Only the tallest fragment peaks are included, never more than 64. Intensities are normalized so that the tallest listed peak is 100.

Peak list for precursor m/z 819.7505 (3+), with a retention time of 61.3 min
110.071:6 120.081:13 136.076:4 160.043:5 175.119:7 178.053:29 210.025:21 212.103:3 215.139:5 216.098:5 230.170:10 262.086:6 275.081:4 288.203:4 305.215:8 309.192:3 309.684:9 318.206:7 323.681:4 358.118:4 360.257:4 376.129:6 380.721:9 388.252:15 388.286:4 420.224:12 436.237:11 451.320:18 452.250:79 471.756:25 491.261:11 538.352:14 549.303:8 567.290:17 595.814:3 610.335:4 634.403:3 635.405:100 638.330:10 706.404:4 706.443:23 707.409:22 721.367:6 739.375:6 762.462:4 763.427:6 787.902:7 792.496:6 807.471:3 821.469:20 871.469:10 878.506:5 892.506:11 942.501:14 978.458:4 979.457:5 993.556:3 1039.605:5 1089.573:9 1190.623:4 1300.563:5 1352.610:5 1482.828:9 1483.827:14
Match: [TMTpro]-M[Oxidation]PPPQAFTC[Carbamidomethyl]NTADAPSK[TMTpro]
Probability: 0.99
Formula: C94[13C]14H171N23[15N]4O33S2
Calculated monoisotopic mass: 2456.2325 Da
Precursor error: -1.2 ppm
Bonds covered: 13 of 16
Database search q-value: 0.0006
Protein match: Mitochondrial Rho GTPase 1 (Rhot1, Q8BG51)
Residues: 564-580
Order not fixed by the main ion series: P3-Q5, C9-N10
What each peak is:
110.071 6 unassigned
120.081 13 immonium F
136.076 4 unassigned
160.043 5 unassigned
175.119 7 unassigned
178.053 29 unassigned
210.025 21 unassigned
212.103 3 unassigned
215.139 5 unassigned
216.098 5 internal NT
230.170 10 unassigned
262.086 6 internal TC[Carbamidomethyl]
275.081 4 internal C[Carbamidomethyl]N
288.203 4 unassigned
305.215 8 whole tag
309.192 3 unassigned
309.684 9 unassigned
318.206 7 y3(2+)
323.681 4 unassigned
358.118 4 internal TC[Carbamidomethyl]N-H2O
360.257 4 unassigned
376.129 6 internal TC[Carbamidomethyl]N
380.721 9 unassigned
388.252 15 unassigned
388.286 4 unassigned
420.224 12 internal PPPQ
436.237 11 unassigned
451.320 18 y1
452.250 79 b1
471.756 25 unassigned
491.261 11 internal PPPQA
538.352 14 y2
549.303 8 b2
567.290 17 unassigned
595.814 3 unassigned
610.335 4 unassigned
634.403 3 unassigned
635.405 100 y3
638.330 10 internal PPPQAF
706.404 4 unassigned
706.443 23 y4
707.409 22 unassigned
721.367 6 unassigned
739.375 6 unassigned
762.462 4 unassigned
763.427 6 unassigned
787.902 7 unassigned
792.496 6 unassigned
807.471 3 b5-CH4SO
821.469 20 y5
871.469 10 b5
878.506 5 b6-CH4SO
892.506 11 y6
942.501 14 b6
978.458 4 unassigned
979.457 5 unassigned
993.556 3 y7
1039.605 5 unassigned
1089.573 9 b7
1190.623 4 b8
1300.563 5 unassigned
1352.610 5 unassigned
1482.828 9 unassigned
1483.827 14 unassigned

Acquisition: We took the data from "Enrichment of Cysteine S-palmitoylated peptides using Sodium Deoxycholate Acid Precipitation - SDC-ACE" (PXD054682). Species listed for the study: Acyrthosiphon pisum and Mus musculus. Recorded for this sample: material: tissue membrane protein fraction (pooled TMT mix of six tissues); tmt channels: kidney, heart, brain, liver, brown adipose tissue, white adipose tissue (2 replicates each), tissue mixture; extract: SDC-ACE enriched de-palmitoylated peptides; method: TMTpro labelling, high pH RP fractionation, Orbitrap Exploris 480, HCD; fraction: high pH fraction 04. For digestion, trypsin was used. Fragmentation method: HCD.